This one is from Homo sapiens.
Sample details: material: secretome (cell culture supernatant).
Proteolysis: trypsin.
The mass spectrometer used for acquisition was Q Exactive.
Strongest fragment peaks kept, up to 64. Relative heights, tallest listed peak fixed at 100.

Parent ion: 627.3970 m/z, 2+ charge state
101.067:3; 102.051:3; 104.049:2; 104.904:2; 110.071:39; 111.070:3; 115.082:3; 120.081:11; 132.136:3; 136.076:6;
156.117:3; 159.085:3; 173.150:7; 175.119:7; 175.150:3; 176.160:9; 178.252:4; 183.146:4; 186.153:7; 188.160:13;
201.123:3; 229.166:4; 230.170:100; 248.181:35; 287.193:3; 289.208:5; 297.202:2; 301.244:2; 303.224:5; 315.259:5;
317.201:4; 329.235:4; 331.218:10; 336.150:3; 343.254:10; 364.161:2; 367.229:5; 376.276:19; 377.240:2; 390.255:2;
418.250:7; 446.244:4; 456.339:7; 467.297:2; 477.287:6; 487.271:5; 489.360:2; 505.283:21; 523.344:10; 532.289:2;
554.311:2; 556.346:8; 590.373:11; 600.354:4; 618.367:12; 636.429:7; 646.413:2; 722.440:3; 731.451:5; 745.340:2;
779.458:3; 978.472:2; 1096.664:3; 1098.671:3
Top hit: (tmt)-TSSIIFK(tmt) (prob. 0.99)
Mods: a TMT 6/10/11-plex tag on the N-terminus and a TMT 6/10/11-plex tag on K7; Calculated mass: 1252.7797 Da; Precursor mass error: -0.2 ppm; Share of listed intensity explained: 48%; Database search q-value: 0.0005; Source protein: Cation-independent mannose-6-phosphate receptor (IGF2R, P11717); Organism: Homo sapiens; Neutral mass: 1252.779 Da; Order taken from the database: none
Assigned peaks:
101.067:3 = n/a; 102.051:3 = n/a; 104.049:2 = n/a; 104.904:2 = n/a; 110.071:39 = n/a; 111.070:3 = n/a; 115.082:3 = n/a; 120.081:11 = imm(F); 132.136:3 = n/a; 136.076:6 = n/a;
156.117:3 = n/a; 159.085:3 = n/a; 173.150:7 = n/a; 175.119:7 = n/a; 175.150:3 = n/a; 176.160:9 = n/a; 178.252:4 = n/a; 183.146:4 = n/a; 186.153:7 = n/a; 188.160:13 = n/a;
201.123:3 = n/a; 229.166:4 = n/a; 230.170:100 = cleaved tag; 248.181:35 = n/a; 287.193:3 = n/a; 289.208:5 = n/a; 297.202:2 = n/a; 301.244:2 = n/a; 303.224:5 = a1; 315.259:5 = n/a;
317.201:4 = n/a; 329.235:4 = n/a; 331.218:10 = b1; 336.150:3 = n/a; 343.254:10 = n/a; 364.161:2 = n/a; 367.229:5 = n/a; 376.276:19 = y1; 377.240:2 = n/a; 390.255:2 = a2;
418.250:7 = b2; 446.244:4 = n/a; 456.339:7 = n/a; 467.297:2 = n/a; 477.287:6 = a3; 487.271:5 = b3-H2O; 489.360:2 = n/a; 505.283:21 = b3; 523.344:10 = y2; 532.289:2 = n/a;
554.311:2 = n/a; 556.346:8 = n/a; 590.373:11 = a4; 600.354:4 = b4-H2O; 618.367:12 = b4; 636.429:7 = y3; 646.413:2 = n/a; 722.440:3 = n/a; 731.451:5 = b5; 745.340:2 = n/a;
779.458:3 = n/a; 978.472:2 = n/a; 1096.664:3 = n/a; 1098.671:3 = n/a